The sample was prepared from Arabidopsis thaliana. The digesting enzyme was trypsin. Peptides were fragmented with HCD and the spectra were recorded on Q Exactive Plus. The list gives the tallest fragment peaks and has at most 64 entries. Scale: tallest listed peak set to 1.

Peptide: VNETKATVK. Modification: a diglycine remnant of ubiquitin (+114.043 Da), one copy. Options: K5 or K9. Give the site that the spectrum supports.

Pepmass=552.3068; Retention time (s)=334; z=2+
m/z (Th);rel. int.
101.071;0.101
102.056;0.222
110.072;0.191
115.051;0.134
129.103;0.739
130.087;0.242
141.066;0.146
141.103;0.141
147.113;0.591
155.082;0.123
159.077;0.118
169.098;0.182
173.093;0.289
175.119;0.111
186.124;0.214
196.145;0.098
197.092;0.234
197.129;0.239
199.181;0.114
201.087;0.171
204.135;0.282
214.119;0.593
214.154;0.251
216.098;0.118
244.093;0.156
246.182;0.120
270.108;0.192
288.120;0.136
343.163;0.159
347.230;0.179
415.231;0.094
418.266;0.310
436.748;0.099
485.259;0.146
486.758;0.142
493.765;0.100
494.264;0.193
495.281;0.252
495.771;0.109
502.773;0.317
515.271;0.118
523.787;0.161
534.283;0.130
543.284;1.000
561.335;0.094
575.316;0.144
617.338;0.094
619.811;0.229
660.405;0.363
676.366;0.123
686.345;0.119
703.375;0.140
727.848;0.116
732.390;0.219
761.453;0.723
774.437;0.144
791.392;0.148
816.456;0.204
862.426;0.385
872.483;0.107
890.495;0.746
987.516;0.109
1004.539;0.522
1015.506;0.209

The observation of y1 at 147.113, y3 at 347.230 and y4 at 418.266 is consistent with K5 and inconsistent with K9. Answer: K5 (VNETK(+114.04)ATVK).

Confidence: confident, 99%
Assigned peaks:
y1: 147.11
y2: 246.18
y3: 347.23
y4: 418.27
y5: 660.41
y6: 761.45
y7: 890.50
y8: 1004.54
y8(2+): 502.77
b2: 214.12
b3: 343.16
b5: 686.35
y1-H2O: 129.10
y1-NH3: 130.09
y7-H2O: 872.48
y7-H2O(2+): 436.75
y8-NH3: 987.52
y8-H2O(2+): 493.77
y8-NH3(2+): 494.26
b2-NH3: 197.09
a2: 186.12
int(AT-H2O): 155.08
int(AT): 173.09
int(NE-CO): 216.10
int(NE): 244.09
int(TK(+114.04)A): 415.23
immonium E: 102.06